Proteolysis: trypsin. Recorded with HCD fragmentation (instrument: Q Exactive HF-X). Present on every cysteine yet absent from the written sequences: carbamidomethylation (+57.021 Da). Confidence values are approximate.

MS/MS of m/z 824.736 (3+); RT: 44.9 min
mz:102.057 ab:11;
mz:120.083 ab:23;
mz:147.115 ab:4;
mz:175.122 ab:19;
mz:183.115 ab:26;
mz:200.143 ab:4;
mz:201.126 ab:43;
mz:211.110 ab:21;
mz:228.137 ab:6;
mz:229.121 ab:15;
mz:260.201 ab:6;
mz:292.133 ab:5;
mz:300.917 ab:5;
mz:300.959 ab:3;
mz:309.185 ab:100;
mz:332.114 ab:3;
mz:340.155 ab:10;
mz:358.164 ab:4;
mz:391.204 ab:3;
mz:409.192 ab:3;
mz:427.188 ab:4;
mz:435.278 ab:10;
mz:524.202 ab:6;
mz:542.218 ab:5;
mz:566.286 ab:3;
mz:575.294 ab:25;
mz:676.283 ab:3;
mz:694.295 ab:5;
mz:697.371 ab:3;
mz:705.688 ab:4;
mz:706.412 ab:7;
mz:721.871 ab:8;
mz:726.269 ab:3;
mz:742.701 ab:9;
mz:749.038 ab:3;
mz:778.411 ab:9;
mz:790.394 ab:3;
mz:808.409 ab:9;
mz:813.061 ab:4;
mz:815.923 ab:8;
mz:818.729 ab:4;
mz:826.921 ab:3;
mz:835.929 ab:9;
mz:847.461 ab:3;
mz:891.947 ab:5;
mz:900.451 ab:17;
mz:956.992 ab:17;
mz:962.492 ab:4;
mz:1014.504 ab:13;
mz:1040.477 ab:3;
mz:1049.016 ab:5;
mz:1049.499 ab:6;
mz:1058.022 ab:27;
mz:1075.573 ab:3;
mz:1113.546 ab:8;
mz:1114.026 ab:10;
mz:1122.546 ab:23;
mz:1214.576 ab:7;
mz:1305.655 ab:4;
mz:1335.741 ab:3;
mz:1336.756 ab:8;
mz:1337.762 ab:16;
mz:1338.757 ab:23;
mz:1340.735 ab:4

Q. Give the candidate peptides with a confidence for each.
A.
  EVESDLEDIHTELDSNKEELK (confidence 99%)

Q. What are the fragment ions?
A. 201.126: a_2; 1058.022: y_18 2+; 1122.546: y_19 2+; 211.110: b_2-H2O; 956.992: y_16 2+; 900.451: y_15 2+; 229.121: b_2; 1014.504: y_17 2+; 102.057: a_1; 340.155: b_3-H2O; 1114.026: y_19-NH3 2+; 778.411: y_13 2+; 835.929: y_14 2+; 1113.546: y_19-H2O 2+; 721.871: y_12 2+; 260.201: y_2; 1049.499: y_18-NH3 2+; 542.218: b_5-H2O; 1049.016: y_18-H2O 2+; 818.729: parent-H2O 3+; 358.164: b_3; 962.492: y_8; 705.688: y_18 3+; 147.115: y_1; 427.188: b_4-H2O; 332.114: internal-ESD; 847.461: y_7; 826.921: y_14-H2O 2+; 1075.573: y_9